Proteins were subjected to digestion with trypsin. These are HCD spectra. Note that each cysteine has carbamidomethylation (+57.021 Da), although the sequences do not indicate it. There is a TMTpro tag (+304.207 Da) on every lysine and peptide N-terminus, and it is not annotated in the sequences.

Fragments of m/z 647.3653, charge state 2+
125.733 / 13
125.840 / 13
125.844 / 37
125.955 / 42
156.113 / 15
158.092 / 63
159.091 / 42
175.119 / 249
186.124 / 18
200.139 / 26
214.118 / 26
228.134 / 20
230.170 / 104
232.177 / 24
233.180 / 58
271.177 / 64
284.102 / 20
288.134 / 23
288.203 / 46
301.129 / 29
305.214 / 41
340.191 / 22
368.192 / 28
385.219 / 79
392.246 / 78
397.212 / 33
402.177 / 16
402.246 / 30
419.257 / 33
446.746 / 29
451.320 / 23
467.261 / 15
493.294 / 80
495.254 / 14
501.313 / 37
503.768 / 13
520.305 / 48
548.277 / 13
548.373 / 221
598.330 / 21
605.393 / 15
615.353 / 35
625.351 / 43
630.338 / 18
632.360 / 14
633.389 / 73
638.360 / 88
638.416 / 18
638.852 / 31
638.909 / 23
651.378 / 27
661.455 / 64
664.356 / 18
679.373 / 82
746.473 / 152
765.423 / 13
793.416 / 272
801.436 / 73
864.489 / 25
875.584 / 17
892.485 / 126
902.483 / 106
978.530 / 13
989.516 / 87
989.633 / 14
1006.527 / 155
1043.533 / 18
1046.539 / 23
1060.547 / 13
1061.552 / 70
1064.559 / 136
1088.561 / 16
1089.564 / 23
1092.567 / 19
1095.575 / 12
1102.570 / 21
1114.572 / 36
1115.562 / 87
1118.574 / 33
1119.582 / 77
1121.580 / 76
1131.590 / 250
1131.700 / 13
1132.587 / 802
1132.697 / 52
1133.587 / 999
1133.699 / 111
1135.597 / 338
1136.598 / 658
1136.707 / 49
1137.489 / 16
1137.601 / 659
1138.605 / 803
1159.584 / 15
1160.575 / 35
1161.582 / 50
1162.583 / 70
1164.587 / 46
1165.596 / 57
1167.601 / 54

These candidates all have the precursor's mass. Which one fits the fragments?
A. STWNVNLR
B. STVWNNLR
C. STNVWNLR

Best fit: A
Count the b and y ions that match: 13 for A, 9 for B and 9 for C.

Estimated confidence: confident, 99%
Annotated peaks: y1-NH3 = 158.092, imm W = 159.091, y1 = 175.119, y2-NH3 = 271.177, y2 = 288.203, intact tag = 305.214, y3-NH3 = 385.219, b1 = 392.246, int. TWN = 402.177, y3 = 402.246, b2 = 493.294, y4 = 501.313, y5-NH3 = 598.330, y5 = 615.353, parent-H2O^2 = 638.360, parent-NH3^2 = 638.852, a3 = 651.378, b3 = 679.373, a4 = 765.423, b4 = 793.416, y6 = 801.436, a5 = 864.489, b5 = 892.485, y7 = 902.483, a6 = 978.530, b6 = 1006.527